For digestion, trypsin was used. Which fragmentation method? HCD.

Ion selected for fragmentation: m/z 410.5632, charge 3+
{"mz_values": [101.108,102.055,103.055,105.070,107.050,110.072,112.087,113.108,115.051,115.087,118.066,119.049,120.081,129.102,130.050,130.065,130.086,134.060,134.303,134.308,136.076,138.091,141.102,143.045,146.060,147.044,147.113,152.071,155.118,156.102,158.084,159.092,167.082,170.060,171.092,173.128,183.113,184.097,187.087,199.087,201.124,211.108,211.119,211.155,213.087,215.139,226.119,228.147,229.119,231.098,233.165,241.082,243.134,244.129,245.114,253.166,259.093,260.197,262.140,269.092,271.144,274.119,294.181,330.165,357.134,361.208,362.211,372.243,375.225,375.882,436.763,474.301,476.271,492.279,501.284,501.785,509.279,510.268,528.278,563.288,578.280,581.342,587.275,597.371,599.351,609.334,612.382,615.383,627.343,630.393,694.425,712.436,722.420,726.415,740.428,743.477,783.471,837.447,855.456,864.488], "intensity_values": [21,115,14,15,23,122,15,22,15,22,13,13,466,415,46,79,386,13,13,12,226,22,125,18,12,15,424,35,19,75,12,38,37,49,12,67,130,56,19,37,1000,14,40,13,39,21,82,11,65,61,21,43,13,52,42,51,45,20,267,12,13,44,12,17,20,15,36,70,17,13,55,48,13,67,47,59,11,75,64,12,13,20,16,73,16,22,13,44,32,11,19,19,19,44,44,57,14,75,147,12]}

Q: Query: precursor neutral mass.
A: Evaluating 3 × (m/z − 1.00728) gives 1228.668 Da.

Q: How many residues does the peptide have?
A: 10 residues.

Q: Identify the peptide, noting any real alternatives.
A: DLEEIRVLDK
ID confidence: almost certain
Alternatives: none

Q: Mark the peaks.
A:
147.113 → y1
262.140 → y2
375.225 → y3
630.393 → y5
743.477 → y6
372.243 → y6(2+)
436.763 → y7(2+)
501.284 → y8(2+)
229.119 → b2
855.456 → b7
129.102 → y1-18
130.086 → y1-17
244.129 → y2-18
245.114 → y2-17
612.382 → y5-18
492.279 → y8-18(2+)
211.108 → b2-18
837.447 → b7-18
201.124 → a2
330.165 → a3
215.139 → internal-LE-28
231.098 → internal-EE-28
241.082 → internal-EE-18
243.134 → internal-LE
259.093 → internal-EE
528.278 → internal-EEIR
101.108 → imm. K
102.055 → imm. E
112.087 → imm. R-17
501.785 → y8(2+) isotope

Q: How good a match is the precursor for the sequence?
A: Theoretical m/z 410.5627; mass error +1.2 ppm.

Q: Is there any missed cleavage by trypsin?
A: 1: after R6.